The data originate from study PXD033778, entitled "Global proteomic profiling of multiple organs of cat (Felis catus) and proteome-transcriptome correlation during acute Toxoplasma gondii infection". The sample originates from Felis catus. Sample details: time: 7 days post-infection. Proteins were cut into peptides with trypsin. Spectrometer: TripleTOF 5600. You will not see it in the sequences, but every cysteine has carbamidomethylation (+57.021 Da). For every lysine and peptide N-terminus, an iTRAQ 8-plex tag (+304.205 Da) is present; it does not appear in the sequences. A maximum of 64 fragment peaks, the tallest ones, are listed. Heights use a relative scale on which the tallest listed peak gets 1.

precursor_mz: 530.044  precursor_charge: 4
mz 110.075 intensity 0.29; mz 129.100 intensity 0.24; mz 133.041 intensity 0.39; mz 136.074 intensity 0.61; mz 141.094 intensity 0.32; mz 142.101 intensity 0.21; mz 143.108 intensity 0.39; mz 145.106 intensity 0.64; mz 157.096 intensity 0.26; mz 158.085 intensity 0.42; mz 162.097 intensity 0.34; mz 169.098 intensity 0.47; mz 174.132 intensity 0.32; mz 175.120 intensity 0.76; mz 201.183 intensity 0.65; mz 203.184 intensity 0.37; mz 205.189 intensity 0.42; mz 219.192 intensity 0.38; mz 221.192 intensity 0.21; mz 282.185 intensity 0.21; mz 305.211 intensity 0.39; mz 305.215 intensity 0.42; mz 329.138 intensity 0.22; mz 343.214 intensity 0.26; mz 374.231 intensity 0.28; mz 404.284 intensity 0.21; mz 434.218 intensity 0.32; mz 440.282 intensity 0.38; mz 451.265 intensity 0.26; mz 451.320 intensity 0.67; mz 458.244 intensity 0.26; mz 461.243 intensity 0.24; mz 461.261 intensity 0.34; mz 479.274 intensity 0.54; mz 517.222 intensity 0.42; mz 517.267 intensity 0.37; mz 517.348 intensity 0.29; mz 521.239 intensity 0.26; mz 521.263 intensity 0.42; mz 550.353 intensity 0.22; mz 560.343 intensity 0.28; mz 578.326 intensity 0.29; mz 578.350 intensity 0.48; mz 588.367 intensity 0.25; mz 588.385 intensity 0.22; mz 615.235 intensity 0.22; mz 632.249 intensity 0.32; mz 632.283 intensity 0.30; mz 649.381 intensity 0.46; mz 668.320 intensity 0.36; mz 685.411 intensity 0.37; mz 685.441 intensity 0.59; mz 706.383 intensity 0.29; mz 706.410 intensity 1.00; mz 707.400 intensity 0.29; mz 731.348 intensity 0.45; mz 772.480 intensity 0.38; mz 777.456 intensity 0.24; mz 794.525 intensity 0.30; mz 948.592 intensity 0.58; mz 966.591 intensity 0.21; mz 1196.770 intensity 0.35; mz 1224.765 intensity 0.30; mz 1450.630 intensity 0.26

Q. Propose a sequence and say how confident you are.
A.
1. SSVAGVEGCPALPHK, 0.99

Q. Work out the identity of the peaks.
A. b5 at 706.410, y1 at 451.320, y3 at 685.441, b2 at 479.274, b3 at 578.350, b4 at 649.381, intact tag at 305.215, b2-H2O at 461.261, y10(2+) at 706.383, b3-H2O at 560.343, y3(2+) at 343.214, y2 at 588.385, a3 at 550.353, y6 at 966.591

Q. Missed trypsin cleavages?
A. No missed cleavages.